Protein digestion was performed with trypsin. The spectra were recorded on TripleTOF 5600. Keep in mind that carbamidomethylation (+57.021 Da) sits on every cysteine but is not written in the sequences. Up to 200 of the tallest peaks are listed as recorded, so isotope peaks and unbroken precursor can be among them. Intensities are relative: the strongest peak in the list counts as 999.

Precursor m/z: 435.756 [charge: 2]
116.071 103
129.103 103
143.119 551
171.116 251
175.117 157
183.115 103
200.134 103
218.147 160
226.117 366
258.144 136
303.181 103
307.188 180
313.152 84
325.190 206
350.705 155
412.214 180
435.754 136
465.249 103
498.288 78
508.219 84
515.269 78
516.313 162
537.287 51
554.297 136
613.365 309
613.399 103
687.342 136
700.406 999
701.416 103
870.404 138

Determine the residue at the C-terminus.
K, lysine.

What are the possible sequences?
AVSPQVAAK
Posterior probability: 0.98

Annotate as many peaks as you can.
218.15 y2
516.31 y5
613.37 y6
307.19 y6(2+)
700.41 y7
350.71 y7(2+)
171.12 b2
258.14 b3
129.10 y1-H2O
465.25 b5-H2O
143.12 a2
435.75 parent(2+)
226.12 internal PQ
313.15 internal SPQ
325.19 internal PQV